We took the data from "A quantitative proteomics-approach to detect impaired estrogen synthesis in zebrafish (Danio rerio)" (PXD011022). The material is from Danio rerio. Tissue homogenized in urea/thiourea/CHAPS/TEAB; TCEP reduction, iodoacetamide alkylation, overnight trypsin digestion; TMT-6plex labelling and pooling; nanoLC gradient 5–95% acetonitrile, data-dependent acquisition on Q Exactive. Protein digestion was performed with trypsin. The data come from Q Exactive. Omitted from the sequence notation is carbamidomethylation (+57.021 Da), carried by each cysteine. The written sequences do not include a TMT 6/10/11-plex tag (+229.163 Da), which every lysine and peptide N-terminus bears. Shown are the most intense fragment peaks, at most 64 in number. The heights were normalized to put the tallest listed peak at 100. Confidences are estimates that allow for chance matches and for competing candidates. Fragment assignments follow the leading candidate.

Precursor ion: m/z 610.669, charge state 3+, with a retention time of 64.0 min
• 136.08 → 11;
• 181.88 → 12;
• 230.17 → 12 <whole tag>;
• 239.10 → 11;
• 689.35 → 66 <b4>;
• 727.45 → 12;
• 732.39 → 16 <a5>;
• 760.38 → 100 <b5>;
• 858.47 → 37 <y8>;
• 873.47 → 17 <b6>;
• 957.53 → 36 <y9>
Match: ELCGAIVGSLPESIR (fairly confident)
Intensity explained: 86%
Measured neutral mass: 1828.985 Da
Order taken from the database: E1-G4, G8-R15